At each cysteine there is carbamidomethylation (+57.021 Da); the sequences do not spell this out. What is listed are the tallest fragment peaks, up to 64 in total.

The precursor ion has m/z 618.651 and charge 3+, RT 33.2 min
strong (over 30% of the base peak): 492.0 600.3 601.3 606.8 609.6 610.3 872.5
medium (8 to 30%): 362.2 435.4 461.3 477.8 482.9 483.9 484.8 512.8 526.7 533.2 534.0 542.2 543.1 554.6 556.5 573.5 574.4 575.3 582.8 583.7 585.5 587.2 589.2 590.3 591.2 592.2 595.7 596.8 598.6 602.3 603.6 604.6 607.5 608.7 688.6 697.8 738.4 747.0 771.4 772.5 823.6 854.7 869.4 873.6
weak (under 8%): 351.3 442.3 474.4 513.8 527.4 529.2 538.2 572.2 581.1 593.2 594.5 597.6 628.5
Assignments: 362.2 y3 +SQK, 461.3 y4 +V, 771.4 y6 +FY, 872.5 y7 +T, 581.1 y15+++, 442.3 b4, 869.4 b8, 435.4 b8++, 492.0 b9++ +L, 747.0 b13++, 854.7 b15++ +SQ, 606.8 b11-H2O++, 772.5 y6 M+1, 873.6 y7 M+1
Possible sequences:
#1 LGRDPTNDLTFYVSQK, 99%
Mods: none
Intensity explained: 23%
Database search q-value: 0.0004

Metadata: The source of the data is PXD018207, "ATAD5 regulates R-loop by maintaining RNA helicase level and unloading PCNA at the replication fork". The sample was prepared from Homo sapiens. The sample: strain: HEK293T; material: nuclear extract; treatment: bait Strep-tagII-ATAD5; extract: Strep-Tactin pull-down. Enzyme: trypsin. Run on Orbitrap Fusion Lumos, fragmented with CID. Fragments were measured at unit resolution, so match them within 0.5 m/z.